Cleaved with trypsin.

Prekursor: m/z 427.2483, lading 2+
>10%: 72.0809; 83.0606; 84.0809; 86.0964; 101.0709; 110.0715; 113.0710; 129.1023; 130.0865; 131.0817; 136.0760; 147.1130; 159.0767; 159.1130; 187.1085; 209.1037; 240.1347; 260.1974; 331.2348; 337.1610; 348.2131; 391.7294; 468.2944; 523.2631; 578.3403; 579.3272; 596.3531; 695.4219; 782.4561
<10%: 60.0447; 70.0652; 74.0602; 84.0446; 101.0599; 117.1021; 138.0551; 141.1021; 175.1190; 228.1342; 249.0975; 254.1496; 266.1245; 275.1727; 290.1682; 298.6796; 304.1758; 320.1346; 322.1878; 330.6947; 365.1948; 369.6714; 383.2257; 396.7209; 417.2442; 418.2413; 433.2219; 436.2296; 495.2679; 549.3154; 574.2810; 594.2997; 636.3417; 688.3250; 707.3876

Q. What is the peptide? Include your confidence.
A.
1) ASVQHALK - almost certain, 99%

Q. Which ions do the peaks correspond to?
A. S immonium at 60.0447; V immonium at 72.0809; Q-NH3 immonium at 84.0446; K-NH3 immonium at 84.0809; L/I immonium at 86.0964; Q immonium at 101.0709; H immonium at 110.0715; y1-H2O at 129.1023; y1-NH3 at 130.0865; a2 at 131.0817; y1 at 147.1130; b2 at 159.0767; int(SV-CO) at 159.1130; int(SV) at 187.1085; int(HA) at 209.1037; int(VQ) at 228.1342; b3-H2O at 240.1347; y2 at 260.1974; int(QH) at 266.1245; y5-NH3++ at 290.1682; y5++ at 298.6796; int(HAL) at 322.1878; y3 at 331.2348; int(QHA) at 337.1610; y6++ at 348.2131; int(VQH) at 365.1948; y7++ at 391.7294; prec-H2O++ at 418.2413; int(VQHA) at 436.2296; y4 at 468.2944; a5 at 495.2679; b5 at 523.2631; y5-NH3 at 579.3272; b6 at 594.2997; y5 at 596.3531; y6 at 695.4219; b7 at 707.3876; y7 at 782.4561